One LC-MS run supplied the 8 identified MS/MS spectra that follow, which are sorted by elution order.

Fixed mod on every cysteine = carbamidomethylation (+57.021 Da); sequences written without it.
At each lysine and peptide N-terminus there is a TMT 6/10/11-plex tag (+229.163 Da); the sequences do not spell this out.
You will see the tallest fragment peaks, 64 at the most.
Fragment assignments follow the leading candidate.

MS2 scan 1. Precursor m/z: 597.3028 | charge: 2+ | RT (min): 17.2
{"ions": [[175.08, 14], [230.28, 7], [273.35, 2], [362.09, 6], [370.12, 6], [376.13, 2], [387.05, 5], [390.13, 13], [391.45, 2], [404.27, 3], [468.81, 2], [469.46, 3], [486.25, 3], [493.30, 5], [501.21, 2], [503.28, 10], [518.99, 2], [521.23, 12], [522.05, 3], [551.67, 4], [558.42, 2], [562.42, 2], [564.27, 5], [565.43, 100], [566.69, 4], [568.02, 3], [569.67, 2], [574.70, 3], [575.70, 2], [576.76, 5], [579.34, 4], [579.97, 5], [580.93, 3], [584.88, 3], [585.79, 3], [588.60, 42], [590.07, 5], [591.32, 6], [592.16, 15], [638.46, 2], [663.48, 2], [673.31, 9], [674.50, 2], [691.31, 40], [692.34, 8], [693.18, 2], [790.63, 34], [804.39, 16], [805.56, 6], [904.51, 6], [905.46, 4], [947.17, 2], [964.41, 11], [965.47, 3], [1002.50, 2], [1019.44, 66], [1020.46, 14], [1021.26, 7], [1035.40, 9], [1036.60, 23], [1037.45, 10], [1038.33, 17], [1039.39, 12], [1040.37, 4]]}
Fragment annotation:
m/z 175.08: y1
m/z 404.27: y3
m/z 673.31: y6
m/z 804.39: y7
m/z 390.13: b1
m/z 521.23: b2
m/z 592.16: b3
m/z 691.31: b4
m/z 904.51: b6
m/z 1019.44: b7
m/z 387.05: y3-NH3
m/z 486.25: y4-NH3
m/z 1002.50: b7-NH3
m/z 362.09: a1
m/z 493.30: a2
m/z 564.27: a3
m/z 503.28: y4 or b2-H2O
m/z 588.60: p-H2O^2
m/z 522.05: b2 iso1
m/z 674.50: y6 iso1
m/z 692.34: b4 iso1
m/z 805.56: y7 iso1
m/z 905.46: b6 iso1
m/z 1020.46: b7 iso1
Possible identities:
- CMAVVNDR (almost certain, 99%)
Theoretical neutral mass: 1192.5896 Da

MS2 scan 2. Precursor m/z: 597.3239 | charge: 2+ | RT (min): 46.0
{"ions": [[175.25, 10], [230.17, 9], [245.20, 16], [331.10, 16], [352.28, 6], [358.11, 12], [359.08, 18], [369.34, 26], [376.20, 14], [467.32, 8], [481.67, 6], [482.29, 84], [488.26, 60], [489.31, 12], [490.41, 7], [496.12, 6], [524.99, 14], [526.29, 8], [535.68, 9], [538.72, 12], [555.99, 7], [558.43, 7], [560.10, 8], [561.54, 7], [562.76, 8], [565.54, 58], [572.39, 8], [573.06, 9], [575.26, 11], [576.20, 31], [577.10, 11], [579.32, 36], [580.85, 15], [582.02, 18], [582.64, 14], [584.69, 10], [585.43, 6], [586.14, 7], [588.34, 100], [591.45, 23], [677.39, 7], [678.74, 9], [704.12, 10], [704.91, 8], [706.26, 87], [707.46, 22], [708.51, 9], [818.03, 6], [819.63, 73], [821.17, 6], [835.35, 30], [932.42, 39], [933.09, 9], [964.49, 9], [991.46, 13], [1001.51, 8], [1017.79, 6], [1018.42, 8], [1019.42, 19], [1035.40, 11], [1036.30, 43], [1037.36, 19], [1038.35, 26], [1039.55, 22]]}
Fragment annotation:
m/z 488.26: y4
m/z 835.35: y7
m/z 359.08: b1
m/z 706.26: b4
m/z 932.42: b6
m/z 1019.42: b7
m/z 358.11: y3-NH3
m/z 1001.51: b7-H2O
m/z 331.10: a1
m/z 991.46: a7
m/z 588.34: p-H2O^2
m/z 489.31: y4 iso1
Possible identities:
- EMSEILSR (almost certain, 99%)
Theoretical neutral mass: 1192.6325 Da

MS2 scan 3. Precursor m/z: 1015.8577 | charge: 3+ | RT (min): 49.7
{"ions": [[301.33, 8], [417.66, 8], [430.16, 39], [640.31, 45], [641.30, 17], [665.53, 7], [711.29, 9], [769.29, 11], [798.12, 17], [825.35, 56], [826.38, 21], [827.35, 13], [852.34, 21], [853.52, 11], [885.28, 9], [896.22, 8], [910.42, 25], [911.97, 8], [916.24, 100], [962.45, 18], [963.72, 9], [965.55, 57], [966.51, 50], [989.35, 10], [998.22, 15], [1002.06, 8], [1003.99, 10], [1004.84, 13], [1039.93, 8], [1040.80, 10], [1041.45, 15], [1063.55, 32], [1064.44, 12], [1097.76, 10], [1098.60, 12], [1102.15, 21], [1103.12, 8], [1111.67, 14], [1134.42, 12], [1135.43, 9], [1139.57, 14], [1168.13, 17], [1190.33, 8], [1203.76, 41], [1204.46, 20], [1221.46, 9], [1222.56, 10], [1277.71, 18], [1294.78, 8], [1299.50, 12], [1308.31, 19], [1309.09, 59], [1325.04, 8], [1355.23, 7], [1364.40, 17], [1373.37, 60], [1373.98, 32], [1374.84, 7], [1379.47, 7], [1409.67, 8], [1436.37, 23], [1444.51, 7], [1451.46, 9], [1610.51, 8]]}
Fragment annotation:
m/z 430.16: y4
m/z 640.31: y6
m/z 711.29: y7
m/z 825.35: y9
m/z 962.45: y10
m/z 1063.55: y11
m/z 1134.42: y12
m/z 1221.46: y13
m/z 1379.47: y15
m/z 769.29: y17^2
m/z 798.12: y18^2
m/z 885.28: y20^2
m/z 1041.45: y24^2
m/z 1097.76: y25^2
m/z 1325.04: y29^2
m/z 1373.37: y30^2
m/z 916.24: y30^3
m/z 301.33: b1
m/z 852.34: b6
m/z 965.55: b7
m/z 1277.71: b11
m/z 1139.57: b23^2
m/z 1168.13: b24^2
m/z 1203.76: b25^2
m/z 1309.09: b27^2
m/z 1436.37: b30^2
m/z 1204.46: y13-NH3
m/z 1102.15: b22-H2O^2
m/z 1299.50: b27-H2O^2
m/z 641.30: y6 iso1
m/z 826.38: y9 iso1
m/z 853.52: b6 iso1
m/z 1064.44: y11 iso1
m/z 1135.43: y12 iso1
Possible identities:
- APPQTQLPSGASSGTGSASATHGGAPLPGTR (almost certain, 99%)
Theoretical neutral mass: 3044.5478 Da

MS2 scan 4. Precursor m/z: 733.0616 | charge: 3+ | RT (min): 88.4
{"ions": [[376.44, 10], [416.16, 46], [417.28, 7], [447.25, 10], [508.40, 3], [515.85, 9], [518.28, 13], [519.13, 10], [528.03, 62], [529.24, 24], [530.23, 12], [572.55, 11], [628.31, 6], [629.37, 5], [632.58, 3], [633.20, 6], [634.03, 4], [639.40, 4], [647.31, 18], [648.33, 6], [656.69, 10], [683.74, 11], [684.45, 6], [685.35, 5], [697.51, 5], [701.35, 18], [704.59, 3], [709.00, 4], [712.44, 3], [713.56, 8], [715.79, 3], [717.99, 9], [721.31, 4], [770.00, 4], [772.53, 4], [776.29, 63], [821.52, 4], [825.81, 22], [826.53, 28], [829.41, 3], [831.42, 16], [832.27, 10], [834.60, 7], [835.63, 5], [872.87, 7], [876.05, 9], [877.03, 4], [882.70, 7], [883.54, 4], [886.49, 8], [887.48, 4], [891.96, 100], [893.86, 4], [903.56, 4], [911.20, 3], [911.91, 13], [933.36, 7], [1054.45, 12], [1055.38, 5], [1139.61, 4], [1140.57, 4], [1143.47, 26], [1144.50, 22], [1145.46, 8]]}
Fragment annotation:
m/z 416.16: y4
m/z 628.31: y6
m/z 772.53: y8
m/z 829.41: y9
m/z 886.49: y10
m/z 1054.45: y12
m/z 528.03: y12^2
m/z 933.36: b7
m/z 515.85: b8^2
m/z 1143.47: b9
m/z 656.69: b11^2
m/z 891.96: b17^2
m/z 647.31: b11-H2O^2
m/z 776.29: b15-H2O^2
m/z 825.81: b16-H2O^2
m/z 417.28: y4 iso1
m/z 887.48: y10 iso1
m/z 1055.38: y12 iso1
m/z 1144.50: b9 iso1
Possible identities:
- LEASTSDPLPAGGGSVLPGSR (highly likely, 90%)
Theoretical neutral mass: 2196.1589 Da

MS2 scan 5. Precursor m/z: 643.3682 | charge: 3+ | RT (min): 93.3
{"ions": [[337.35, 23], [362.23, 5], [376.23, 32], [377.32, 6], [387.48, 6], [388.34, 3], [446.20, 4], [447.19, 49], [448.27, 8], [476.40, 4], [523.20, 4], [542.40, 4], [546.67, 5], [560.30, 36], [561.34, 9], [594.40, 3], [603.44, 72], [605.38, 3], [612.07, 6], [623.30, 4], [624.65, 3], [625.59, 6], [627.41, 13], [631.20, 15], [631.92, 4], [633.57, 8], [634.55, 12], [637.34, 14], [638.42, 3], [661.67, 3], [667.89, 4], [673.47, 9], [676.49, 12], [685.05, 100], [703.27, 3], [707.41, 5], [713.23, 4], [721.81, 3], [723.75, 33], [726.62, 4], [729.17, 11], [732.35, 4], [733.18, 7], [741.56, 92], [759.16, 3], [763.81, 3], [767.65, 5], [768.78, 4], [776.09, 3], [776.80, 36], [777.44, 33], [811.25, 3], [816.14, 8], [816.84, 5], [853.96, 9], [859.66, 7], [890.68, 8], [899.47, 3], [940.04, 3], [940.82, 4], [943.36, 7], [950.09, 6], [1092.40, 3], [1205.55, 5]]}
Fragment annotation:
m/z 376.23: y1
m/z 447.19: y2
m/z 560.30: y3
m/z 723.75: y4
m/z 1092.40: b8
m/z 1205.55: b9
m/z 603.44: b9^2
m/z 685.05: b10^2
m/z 741.56: b11^2
m/z 673.47: b4-H2O
m/z 776.80: b12^2 or y12^2
m/z 637.34: p-H2O^3
m/z 561.34: y3 iso1
Possible identities:
- FVSQETGNLYIAK (almost certain, 99%)
Theoretical neutral mass: 1927.0821 Da

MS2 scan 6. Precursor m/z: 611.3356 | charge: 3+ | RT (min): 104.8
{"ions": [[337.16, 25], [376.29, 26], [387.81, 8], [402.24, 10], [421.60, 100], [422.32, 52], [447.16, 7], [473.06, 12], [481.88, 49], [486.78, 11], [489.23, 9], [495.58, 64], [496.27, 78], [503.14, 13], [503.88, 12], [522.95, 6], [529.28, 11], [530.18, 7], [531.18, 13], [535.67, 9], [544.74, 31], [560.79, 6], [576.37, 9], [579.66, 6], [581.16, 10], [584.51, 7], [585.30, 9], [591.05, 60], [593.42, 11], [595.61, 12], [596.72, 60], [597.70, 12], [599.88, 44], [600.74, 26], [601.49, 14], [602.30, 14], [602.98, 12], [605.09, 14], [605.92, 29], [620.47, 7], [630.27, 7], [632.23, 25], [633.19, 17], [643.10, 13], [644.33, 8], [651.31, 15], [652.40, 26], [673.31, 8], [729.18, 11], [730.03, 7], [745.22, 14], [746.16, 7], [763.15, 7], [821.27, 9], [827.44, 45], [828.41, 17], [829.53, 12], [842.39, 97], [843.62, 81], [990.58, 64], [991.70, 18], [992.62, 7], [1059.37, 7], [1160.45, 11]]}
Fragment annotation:
m/z 402.24: y3
m/z 531.18: y4
m/z 632.23: y5
m/z 745.22: y6
m/z 842.39: y7
m/z 421.60: y7^2
m/z 503.14: y8^2
m/z 652.40: y11^2
m/z 529.28: b2
m/z 827.44: b5
m/z 990.58: b6
m/z 495.58: b6^2
m/z 544.74: b7^2
m/z 651.31: b9^2
m/z 486.78: b6-H2O^2
m/z 746.16: y6 iso1
m/z 828.41: b5 iso1
m/z 991.70: b6 iso1
Possible identities:
- WIPSNYPITENIR (almost certain, 99%)
Theoretical neutral mass: 1830.9831 Da

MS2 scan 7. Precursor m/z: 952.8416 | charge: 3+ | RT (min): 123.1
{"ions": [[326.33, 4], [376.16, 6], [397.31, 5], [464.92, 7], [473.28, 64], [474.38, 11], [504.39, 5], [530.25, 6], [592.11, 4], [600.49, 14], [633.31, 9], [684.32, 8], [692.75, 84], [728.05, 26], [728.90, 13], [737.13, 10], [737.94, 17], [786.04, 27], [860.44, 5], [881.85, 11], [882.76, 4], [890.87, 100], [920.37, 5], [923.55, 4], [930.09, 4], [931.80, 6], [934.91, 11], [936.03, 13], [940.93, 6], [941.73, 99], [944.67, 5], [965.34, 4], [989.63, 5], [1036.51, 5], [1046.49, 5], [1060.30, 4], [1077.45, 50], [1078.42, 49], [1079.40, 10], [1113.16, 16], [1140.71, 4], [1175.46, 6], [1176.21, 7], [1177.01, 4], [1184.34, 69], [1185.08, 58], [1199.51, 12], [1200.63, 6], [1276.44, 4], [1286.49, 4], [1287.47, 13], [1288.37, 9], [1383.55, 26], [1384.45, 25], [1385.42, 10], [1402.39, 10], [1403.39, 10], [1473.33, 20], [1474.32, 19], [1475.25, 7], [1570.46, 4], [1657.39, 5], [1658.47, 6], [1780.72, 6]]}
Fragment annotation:
m/z 376.16: y1
m/z 504.39: y2
m/z 633.31: y3
m/z 860.44: y5
m/z 1199.51: y8
m/z 600.49: y8^2
m/z 1286.49: y9
m/z 1383.55: y10
m/z 890.87: y14^2
m/z 1077.45: b8
m/z 1287.47: b10
m/z 1402.39: b11
m/z 1473.33: b12
m/z 737.13: b12^2
m/z 1570.46: b13
m/z 786.04: b13^2
m/z 934.91: b16^2
m/z 1060.30: b8-NH3
m/z 473.28: a3
m/z 692.75: b11-H2O^2 or y10^2
m/z 728.05: y11^2 or b12-H2O^2
m/z 881.85: y14-NH3^2 or y14-H2O^2
m/z 1200.63: y8 iso1
m/z 1288.37: b10 iso1
m/z 1384.45: y10 iso1
m/z 1403.39: b11 iso1
m/z 1474.32: b12 iso1
Possible identities:
- AAEQM(ox)STLPIDAPSPLENLEQK (almost certain, 99%)
Theoretical neutral mass: 2855.4992 Da

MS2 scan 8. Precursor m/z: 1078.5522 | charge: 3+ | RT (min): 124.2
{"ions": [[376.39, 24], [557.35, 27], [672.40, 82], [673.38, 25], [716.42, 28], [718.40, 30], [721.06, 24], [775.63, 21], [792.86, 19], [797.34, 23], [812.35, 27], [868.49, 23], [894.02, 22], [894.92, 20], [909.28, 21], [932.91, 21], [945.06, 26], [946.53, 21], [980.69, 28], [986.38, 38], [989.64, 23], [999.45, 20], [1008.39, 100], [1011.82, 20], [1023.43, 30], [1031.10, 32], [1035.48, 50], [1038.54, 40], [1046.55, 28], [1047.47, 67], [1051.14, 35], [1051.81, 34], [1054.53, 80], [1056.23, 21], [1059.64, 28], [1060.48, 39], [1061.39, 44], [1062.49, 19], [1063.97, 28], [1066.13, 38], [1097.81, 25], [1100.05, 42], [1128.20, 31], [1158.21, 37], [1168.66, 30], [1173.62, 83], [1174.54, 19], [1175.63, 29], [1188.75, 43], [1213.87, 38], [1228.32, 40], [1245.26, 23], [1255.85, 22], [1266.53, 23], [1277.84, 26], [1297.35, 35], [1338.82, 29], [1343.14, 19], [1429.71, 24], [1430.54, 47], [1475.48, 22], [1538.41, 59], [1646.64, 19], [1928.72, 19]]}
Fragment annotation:
m/z 376.39: y1
m/z 1173.62: y8
m/z 1430.54: y11
m/z 797.34: y12^2
m/z 1338.82: y21^2
m/z 672.40: b4
m/z 868.49: b6
m/z 1054.53: b7
m/z 1168.66: b8
m/z 1031.10: b16^2
m/z 1429.71: b23^2
m/z 1245.26: b20-H2O^2
m/z 673.38: b4 iso1
m/z 1174.54: y8 iso1
Possible identities:
- NTLNPVWNEELTYSGITDDDITHK (highly likely, 90%)
Theoretical neutral mass: 3232.6294 Da

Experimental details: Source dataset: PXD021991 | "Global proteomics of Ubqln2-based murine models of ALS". Species listed for the study: Homo sapiens and Mus musculus. Recorded for this sample: material: hippocampus; tmt channels: Ubqln2 knockout and wild type littermates mixed; method: TMT10-plex SPS-MS3, Orbitrap Fusion; fraction: 2. Proteins were digested with trypsin. The technique used to fragment the peptides was CID. Fragment masses are of low resolution, good to about 0.5 m/z.